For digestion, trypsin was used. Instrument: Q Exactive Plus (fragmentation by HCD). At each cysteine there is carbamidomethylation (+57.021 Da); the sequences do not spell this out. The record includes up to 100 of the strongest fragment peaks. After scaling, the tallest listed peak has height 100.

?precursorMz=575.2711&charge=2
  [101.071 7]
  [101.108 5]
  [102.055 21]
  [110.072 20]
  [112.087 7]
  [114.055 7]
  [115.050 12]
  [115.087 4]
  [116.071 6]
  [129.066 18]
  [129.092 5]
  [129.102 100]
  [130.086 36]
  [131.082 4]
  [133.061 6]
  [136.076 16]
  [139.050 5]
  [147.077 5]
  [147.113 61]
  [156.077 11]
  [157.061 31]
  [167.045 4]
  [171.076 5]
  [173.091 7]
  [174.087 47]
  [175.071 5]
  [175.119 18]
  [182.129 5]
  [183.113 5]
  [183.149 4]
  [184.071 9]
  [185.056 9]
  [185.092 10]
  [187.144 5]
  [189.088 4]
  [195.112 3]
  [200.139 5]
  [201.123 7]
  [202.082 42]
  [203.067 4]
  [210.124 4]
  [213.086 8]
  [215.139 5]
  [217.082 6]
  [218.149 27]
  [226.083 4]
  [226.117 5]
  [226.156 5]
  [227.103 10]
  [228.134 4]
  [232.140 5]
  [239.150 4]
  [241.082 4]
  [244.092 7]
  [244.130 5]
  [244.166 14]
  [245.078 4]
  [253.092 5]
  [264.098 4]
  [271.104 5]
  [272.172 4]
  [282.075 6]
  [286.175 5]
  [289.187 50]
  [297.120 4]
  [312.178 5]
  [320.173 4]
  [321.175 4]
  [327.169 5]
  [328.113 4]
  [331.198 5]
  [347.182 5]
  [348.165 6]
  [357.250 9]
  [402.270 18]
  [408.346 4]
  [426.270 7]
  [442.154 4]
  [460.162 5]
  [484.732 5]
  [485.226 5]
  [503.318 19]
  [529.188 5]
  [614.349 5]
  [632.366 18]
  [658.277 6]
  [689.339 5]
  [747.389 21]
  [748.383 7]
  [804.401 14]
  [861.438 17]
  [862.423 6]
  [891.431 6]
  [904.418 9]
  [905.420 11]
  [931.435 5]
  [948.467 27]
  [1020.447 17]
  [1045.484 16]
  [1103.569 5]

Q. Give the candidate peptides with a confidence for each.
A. NSSNDETIAAK [0.99]

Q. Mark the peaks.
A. 129.102 (y1-H2O), 147.113 (y1), 289.187 (y3), 174.087 (a2), 202.082 (b2), 130.086 (y1-NH3), 218.149 (y2), 948.467 (y9), 102.055 (imm. E), 747.389 (y7), 503.318 (y5), 632.366 (y6), 402.270 (y4), 861.438 (y8), 184.071 (b2-H2O), 185.056 (b2-NH3), 201.123 (y2-NH3), 614.349 (y6-H2O), 931.435 (y9-NH3), 271.104 (b3-H2O), 101.108 (imm. K), 286.175 (int(TIA)), 200.139 (y2-H2O)

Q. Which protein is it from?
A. Small G protein signaling modulator 3 (SGSM3, Q96HU1), residues 147 to 157.

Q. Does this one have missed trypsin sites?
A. No missed cleavages.

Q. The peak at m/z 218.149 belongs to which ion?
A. The ion y2 gives the peak at m/z 218.149; it corresponds to the last 2 residues (AK), charge 1+.